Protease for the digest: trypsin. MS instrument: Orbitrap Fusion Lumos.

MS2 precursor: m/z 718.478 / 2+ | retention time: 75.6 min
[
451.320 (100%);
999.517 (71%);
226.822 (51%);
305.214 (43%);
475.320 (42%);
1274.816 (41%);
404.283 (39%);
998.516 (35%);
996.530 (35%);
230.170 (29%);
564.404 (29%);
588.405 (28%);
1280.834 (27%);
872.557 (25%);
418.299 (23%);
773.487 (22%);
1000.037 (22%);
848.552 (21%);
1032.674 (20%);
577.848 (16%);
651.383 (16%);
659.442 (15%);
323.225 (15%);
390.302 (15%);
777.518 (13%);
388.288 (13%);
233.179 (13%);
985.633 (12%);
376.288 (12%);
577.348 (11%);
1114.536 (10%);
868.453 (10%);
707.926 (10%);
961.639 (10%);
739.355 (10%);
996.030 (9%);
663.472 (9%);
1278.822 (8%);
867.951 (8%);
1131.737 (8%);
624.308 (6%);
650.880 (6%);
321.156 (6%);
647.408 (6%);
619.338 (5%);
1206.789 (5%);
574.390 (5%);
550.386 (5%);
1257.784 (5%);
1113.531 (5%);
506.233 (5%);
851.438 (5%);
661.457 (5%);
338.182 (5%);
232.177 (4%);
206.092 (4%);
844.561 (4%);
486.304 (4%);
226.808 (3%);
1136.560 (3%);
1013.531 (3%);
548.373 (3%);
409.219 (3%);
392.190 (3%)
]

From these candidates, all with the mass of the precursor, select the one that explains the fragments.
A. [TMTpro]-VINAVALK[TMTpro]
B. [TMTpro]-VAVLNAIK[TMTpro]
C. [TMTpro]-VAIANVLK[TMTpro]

C, that is, [TMTpro]-VAIANVLK[TMTpro]. Ion matches (b and y): 6 for A, 9 for B and 14 for C.

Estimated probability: 0.99
Fragment annotation: 451.320 y1, 564.404 y2, 663.472 y3, 777.518 y4, 848.552 y5, 961.639 y6, 1032.674 y7, 404.283 b1, 475.320 b2, 588.405 b3, 659.442 b4, 773.487 b5, 872.557 b6, 985.633 b7, 376.288 a1, 844.561 a6, 305.214 whole tag
Further peaks fit a co-eluting peptide: [TMTpro]-LGMK[TMTpro]DFLNTNAYR, charge 3, m/z 717.73; its peaks: 338.182 y2, 409.219 y3, 624.308 y5, 851.438 y7, 1113.531 y9